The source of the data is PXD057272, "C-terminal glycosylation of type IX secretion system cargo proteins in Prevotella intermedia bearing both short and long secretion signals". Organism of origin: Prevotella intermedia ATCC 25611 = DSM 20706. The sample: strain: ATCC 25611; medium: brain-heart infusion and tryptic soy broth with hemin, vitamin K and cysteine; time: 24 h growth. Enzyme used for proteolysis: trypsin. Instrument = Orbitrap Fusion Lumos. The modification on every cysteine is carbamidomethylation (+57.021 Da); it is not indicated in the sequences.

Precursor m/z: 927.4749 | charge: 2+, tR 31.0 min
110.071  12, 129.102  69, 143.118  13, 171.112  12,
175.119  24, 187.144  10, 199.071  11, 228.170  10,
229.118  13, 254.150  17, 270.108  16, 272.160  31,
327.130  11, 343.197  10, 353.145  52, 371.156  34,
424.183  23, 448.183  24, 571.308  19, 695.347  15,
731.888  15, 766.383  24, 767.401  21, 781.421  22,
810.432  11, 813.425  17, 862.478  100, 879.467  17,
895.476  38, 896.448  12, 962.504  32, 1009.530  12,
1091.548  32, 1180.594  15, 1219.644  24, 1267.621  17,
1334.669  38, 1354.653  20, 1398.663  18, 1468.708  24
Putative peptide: LDVKDKEM(ox)LATAFSNR
Confidence: 90%
Close rivals: n/a
Formula: C79H132N22O27S
Calculated mass: 1852.9353 Da
Mass error: -0.0 ppm
Matched intensity: 37%
Bond coverage: 7 of 15
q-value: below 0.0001
Measured neutral mass: 1852.935 Da
Order not shown by the fragments: L1-D2, V3-K4, K6-M8, T11-N15
Fragment annotation: 175.119 [y1]; 695.347 [y6]; 766.383 [y7]; 879.467 [y8]; 1398.663 [y12]; 813.425 [y14(2+)]; 229.118 [b2]; 571.308 [b5]; 962.504 [y9-CH4SO]; 1091.548 [y10-CH4SO]; 1219.644 [y11-CH4SO]; 1334.669 [y12-CH4SO]; 781.421 [y14-CH4SO(2+)]; 810.432 [b7-H2O]; 895.476 [precursor-CH4SO(2+)]